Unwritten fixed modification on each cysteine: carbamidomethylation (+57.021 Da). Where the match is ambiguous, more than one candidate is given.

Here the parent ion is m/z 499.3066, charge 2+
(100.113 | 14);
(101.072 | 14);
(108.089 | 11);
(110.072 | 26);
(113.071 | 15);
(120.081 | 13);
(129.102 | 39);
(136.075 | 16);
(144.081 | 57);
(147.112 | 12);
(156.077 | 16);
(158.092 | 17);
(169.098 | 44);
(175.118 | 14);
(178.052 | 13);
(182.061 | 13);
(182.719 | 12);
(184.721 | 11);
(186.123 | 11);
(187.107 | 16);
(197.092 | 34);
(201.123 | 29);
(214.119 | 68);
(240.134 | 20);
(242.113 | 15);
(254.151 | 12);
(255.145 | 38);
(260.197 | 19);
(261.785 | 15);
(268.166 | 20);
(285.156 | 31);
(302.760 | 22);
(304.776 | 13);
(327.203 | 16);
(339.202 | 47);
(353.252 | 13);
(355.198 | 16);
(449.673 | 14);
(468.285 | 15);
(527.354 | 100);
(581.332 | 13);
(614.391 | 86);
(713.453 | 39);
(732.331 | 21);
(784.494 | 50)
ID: VNAVSPGIIK
Confidence: confident, 99%
Mods: none
Matched intensity: 47%
Precursor neutral mass: 996.599 Da
Order not shown by the fragments: V1-N2, P6-I8
Fragment matches:
129.102  y_1-H2O
147.112  y_1
186.123  a_2
197.092  b_2-NH3
214.119  b_2
242.113  SPG internal
260.197  y_2
268.166  PGI internal
285.156  b_3
355.198  AVSP internal
527.354  y_5
614.391  y_6
713.453  y_7
784.494  y_8

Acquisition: The protein sample was treated with trypsin for digestion.